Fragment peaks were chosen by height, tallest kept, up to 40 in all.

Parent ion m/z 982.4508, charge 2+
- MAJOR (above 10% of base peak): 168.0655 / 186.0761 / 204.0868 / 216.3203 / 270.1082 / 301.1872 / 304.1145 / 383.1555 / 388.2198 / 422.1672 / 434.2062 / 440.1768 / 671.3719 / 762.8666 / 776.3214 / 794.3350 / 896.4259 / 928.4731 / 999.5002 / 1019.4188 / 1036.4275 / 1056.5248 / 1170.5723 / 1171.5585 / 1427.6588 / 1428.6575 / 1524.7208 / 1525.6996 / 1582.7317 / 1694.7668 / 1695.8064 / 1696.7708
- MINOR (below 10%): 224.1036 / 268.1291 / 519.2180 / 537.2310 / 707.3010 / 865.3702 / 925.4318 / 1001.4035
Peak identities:
301.19 y3 +GPK
388.22 y4 +S
671.37 y7 +P[Oxidation]GI
928.47 y10 +P[Oxidation]GS
999.50 y11 +A
1056.52 y12 +G
1170.57 y13 +N
1427.66 y16 +P[Oxidation]GS
1524.72 y17 +P
762.87 y17^2+
1694.77 y19 +P[Oxidation]G
896.43 y20^2+ +P
270.11 b3 +DGP
383.16 b4 +P[Oxidation]
440.18 b5 +G
537.23 b6 +P
707.30 b8 +P[Oxidation]G
794.34 b9 +S
1036.43 b12 +NGA
422.17 b5-H2O
519.22 b6-H2O
776.32 b9-H2O
1019.42 b12-NH3
268.13 GPP[Oxidation] internal
1428.66 y16 isotope
Putative peptide: DGPP[Oxidation]GPP[Oxidation]GSNGAP[Oxidation]GSP[Oxidation]GISGPK
Confidence: 0.75
Measured neutral mass: 1962.887 Da

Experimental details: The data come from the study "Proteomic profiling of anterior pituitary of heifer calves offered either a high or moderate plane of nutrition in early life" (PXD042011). The sample was sourced from Bos taurus. The sample: material: anterior pituitary; time: 21 weeks of age. The proteins were cleaved with trypsin. Fragmentation: HCD; instrument: Q Exactive HF.